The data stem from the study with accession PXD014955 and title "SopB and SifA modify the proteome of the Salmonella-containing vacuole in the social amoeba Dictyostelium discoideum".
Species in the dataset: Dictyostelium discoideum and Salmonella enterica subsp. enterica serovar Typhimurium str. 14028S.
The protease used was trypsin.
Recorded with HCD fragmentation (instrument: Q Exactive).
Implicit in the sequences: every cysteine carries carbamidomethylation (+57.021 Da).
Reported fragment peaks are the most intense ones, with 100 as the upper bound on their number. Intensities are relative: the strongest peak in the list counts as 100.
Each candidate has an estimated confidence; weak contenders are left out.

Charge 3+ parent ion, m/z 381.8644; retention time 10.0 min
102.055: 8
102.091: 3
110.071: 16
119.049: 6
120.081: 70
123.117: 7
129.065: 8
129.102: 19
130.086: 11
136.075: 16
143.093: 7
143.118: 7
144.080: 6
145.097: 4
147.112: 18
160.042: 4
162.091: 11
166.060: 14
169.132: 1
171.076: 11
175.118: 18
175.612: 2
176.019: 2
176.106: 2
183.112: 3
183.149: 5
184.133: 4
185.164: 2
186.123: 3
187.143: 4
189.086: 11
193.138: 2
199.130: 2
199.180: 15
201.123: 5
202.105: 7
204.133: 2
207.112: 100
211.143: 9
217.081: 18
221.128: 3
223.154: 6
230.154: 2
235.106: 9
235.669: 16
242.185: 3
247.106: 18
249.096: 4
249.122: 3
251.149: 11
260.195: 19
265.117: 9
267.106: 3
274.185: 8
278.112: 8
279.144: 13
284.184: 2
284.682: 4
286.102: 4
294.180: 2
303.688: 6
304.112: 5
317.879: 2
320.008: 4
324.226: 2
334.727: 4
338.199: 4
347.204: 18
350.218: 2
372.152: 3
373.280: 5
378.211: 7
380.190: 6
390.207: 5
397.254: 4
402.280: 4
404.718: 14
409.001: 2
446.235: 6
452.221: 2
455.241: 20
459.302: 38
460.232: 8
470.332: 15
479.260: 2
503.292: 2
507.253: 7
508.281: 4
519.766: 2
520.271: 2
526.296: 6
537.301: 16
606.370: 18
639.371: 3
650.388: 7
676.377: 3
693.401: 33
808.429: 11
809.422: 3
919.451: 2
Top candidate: SFTDSFGKVR [99%]
Modified residues: none | Chemical formula: C51H78N14O16 | Precursor mass error: -0.6 ppm | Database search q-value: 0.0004 | Precursor neutral mass: 1142.571 Da | Order not fixed by the main ion series: S1-F2
Annotation: 207.112 [a2+], 120.081 [imm. F], 459.302 [y4+], 693.401 [y6+], 455.241 [y8++], 217.081 [int. TD], 175.118 [y1+], 347.204 [y6++], 606.370 [y5+], 404.718 [y7++], 189.086 [int. TD-CO], 808.429 [y7+], 235.106 [b2+], 274.185 [y2+], 303.688 [y5++], 446.235 [y8-H2O++], 304.112 [int. TDS], 286.102 [int. TDS-H2O], 338.199 [y6-H2O++], 402.280 [y3+], 186.123 [int. GK], 221.128 [int. FT-CO], 676.377 [y6-NH3+], 249.122 [int. FT], 230.154 [y4++], 520.271 [y9-H2O++ M+1], 519.766 [y9-H2O++]